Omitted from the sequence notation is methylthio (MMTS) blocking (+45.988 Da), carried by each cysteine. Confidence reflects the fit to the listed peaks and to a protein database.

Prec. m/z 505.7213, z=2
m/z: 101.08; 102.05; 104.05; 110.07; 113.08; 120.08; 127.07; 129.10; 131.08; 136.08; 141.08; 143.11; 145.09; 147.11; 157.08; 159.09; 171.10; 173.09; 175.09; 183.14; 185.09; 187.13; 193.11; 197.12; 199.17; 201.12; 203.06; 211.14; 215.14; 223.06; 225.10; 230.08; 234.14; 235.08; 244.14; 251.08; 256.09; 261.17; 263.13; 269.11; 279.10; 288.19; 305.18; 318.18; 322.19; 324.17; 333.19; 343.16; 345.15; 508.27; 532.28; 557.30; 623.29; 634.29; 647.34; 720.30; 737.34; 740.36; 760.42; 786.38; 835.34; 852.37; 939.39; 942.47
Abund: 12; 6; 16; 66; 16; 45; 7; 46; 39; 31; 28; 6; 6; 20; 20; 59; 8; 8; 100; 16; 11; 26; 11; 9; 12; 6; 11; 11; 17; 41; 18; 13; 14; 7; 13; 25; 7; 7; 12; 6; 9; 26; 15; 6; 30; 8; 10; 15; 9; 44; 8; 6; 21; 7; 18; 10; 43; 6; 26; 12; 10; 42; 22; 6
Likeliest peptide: ASDNDWFR
Match confidence: 99%
Other possibilities: none close
PTMs: none; Error: +2.7 ppm; Explained intensity: 25%; Backbone bonds with an ion: 6 of 7; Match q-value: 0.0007; Protein's organism: Gallus gallus; Measured neutral mass: 1009.428 Da; Order taken from the database: F7-R8
Peak labels:
- 322.19: y2
- 508.27: y3
- 623.29: y4
- 737.34: y5
- 852.37: y6
- 939.39: y7
- 720.30: y5-NH3
- 835.34: y6-NH3
- 256.09: b3-H2O
- 131.08: a2
- 120.08: imm. F

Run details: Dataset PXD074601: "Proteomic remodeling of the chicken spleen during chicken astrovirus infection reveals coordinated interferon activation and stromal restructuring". The sample is from Gallus gallus. Experimental condition: strain: specific-pathogen-free White Leghorn; material: spleen; time: 4 days post-infection. Digestion of the proteins employed trypsin. Measurements were performed with Q Exactive as the instrument.